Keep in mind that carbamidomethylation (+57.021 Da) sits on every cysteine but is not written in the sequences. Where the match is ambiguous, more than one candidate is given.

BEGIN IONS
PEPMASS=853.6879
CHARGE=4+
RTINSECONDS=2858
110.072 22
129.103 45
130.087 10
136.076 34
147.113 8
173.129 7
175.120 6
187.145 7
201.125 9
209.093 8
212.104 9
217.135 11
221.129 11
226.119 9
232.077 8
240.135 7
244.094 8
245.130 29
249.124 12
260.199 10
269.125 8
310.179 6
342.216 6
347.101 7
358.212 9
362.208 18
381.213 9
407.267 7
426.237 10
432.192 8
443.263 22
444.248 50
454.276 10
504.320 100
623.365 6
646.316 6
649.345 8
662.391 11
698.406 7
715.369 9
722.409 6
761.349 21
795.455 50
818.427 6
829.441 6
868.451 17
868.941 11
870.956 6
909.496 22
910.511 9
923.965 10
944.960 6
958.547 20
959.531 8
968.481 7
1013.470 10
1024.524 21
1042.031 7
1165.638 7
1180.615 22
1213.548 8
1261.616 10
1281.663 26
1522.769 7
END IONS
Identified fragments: 110.07 is immonium H | 129.10 is y1-H2O | 130.09 is y1-NH3 | 136.08 is immonium Y | 147.11 is y1 | 260.20 is y2 | 269.13 is internal-NPG | 342.22 is internal-NKV | 358.21 is internal-PFI | 407.27 is y3 | 443.26 is internal-NKVT | 504.32 is y4 | 649.35 is internal-PGHPFI | 698.41 is y6 | 795.46 is y7 | 909.50 is y8 | 1024.52 is y9 | 1180.62 is y11 | 1281.66 is y12
Peptide candidates: {"KLRNKVTPN(deam)GYTLDQCIQTGVDNPGHPFIK": "low", "KLRN(deam)KVTPNGYTLDQCIQTGVDNPGHPFIK": "very low", "KLRNKVTPNGYTLDQCIQTGVDNPGHPFIK with an M+1 precursor": "very low", "KLRNKVTPNGYTLDQ(deam)CIQTGVDNPGHPFIK": "very low"}
Species: Homo sapiens | Precursor neutral mass: 3410.722 Da

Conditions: The sample under study is from Homo sapiens. Fragmentation was done with HCD.